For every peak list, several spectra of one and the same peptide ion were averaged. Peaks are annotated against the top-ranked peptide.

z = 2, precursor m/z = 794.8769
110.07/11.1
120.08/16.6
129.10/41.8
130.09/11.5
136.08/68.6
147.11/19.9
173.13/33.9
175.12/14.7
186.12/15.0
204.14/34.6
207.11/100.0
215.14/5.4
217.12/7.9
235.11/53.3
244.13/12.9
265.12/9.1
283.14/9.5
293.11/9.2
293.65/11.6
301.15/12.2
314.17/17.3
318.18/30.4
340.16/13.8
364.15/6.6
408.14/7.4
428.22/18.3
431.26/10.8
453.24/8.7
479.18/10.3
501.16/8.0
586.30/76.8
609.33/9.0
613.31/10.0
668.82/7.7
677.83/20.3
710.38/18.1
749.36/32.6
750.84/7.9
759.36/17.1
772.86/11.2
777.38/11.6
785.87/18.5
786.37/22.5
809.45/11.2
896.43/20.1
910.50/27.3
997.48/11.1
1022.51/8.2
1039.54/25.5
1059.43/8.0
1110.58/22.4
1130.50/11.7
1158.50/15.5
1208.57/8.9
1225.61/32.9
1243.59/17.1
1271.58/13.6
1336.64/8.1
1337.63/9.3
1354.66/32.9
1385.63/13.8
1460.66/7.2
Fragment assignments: 207.11: a2, 136.08: Imm-Y, 235.11: b2, 129.10: y1-H2O, 204.14: y2, 1354.66: y13, 1225.61: y12, 318.18: y3, 1039.54: y10, 786.37: parent-NH3++, 1110.58: y11, 677.83: y13++, 147.11: y1, 785.87: parent-H2O++, 1243.59: a12, 759.36: y14++, 1158.50: b11, 186.12: y2-H2O, 1385.63: b13, 1271.58: b12, 301.15: y3-NH3, 1130.50: a11, 130.09: y1-NH3, 431.26: y4, 479.18: b4, 613.31: y12++, 1337.63: y13-NH3, 293.11: int(YE), 265.12: int(YE-CO), 1208.57: y12-NH3, 1336.64: y13-H2O, 1059.43: b10, 750.84: y14-NH3++, 668.82: y13-H2O++, 408.14: int(YED), 364.15: b3
Candidate: AYEDAETVTGVINGK with a sodium ion in place of a proton (+21.982 Da) (unlocalised) (firm, 99%)
Protein match: Small ribosomal subunit protein bS1 (rpsA, P0AG67); Position in protein: 101-115; Organism: Escherichia coli

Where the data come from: Derived from Escherichia coli. The fragments were produced by HCD.